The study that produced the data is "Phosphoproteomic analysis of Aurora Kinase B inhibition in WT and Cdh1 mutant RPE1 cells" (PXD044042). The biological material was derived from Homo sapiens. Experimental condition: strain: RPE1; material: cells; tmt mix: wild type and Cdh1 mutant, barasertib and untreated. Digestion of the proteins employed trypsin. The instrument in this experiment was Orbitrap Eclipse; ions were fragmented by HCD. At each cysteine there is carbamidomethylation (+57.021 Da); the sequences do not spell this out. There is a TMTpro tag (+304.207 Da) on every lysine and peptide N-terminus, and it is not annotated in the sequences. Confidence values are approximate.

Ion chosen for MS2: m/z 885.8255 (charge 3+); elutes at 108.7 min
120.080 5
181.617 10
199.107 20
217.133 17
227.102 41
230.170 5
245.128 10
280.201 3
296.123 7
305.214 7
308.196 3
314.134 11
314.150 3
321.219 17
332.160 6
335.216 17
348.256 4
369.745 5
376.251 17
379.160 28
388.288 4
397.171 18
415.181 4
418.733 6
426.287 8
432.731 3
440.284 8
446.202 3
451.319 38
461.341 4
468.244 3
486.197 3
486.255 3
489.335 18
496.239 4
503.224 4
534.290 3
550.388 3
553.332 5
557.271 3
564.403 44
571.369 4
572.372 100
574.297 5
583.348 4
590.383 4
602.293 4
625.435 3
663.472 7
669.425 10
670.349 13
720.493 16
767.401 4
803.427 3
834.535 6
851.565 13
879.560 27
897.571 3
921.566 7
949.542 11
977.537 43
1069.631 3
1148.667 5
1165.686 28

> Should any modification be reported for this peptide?
Yes. The peptide carries the following: phosphorylation on T3.

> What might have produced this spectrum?
AIT(ph)PPLPESTVPFSNGVLK [almost certain, 99%]

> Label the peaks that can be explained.
mz,ion
451.319,y1
564.403,y2
663.472,y3
720.493,y4
834.535,y5
921.566,y6
1165.686,y8
583.348,y8^2
376.251,b1
489.335,b2
670.349,b3
767.401,b4
977.537,b6
1148.667,y8-NH3
572.372,b3-H3PO4
669.425,b4-H3PO4
879.560,b6-H3PO4
348.256,a1
461.341,a2
949.542,a6
199.107,int(PE-CO)
217.133,int(PF-CO)
227.102,int(PE)
245.128,int(PF)
296.123,int(PES-H2O)
308.196,int(PPL)
314.134,int(PES)
314.150,int(PFS-H2O)
332.160,int(PFS)
415.181,int(PEST)
446.202,int(PFSN)
503.224,int(PFSNG)
534.290,int(PPLPE)
602.293,int(PFSNGV)
120.080,immonium F
305.214,intact tag

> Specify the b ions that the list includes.
b1, b2, b3, b4 and b6.